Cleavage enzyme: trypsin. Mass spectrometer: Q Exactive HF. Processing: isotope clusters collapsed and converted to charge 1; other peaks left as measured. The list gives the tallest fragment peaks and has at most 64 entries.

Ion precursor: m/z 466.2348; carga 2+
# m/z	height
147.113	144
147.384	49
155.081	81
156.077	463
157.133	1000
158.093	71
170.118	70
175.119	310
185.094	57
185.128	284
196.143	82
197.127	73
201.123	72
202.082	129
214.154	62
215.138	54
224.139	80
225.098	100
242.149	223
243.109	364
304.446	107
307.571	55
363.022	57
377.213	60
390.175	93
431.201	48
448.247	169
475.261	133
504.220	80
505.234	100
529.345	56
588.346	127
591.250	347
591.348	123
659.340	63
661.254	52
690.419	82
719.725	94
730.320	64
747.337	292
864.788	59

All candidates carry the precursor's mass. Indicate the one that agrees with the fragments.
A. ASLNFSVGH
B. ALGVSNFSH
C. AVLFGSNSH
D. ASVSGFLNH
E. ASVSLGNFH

Choice B, ALGVSNFSH.

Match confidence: secure, 99%
Ion assignments: 156.077 (y1), 157.133 (a2), 185.128 (b2), 202.082 (SN internal), 214.154 (a3), 224.139 (b3-H2O), 225.098 (y2-H2O), 242.149 (b3), 243.109 (y2), 390.175 (y3), 504.220 (y4), 591.250 (y5), 730.320 (y7-NH3), 747.337 (y7)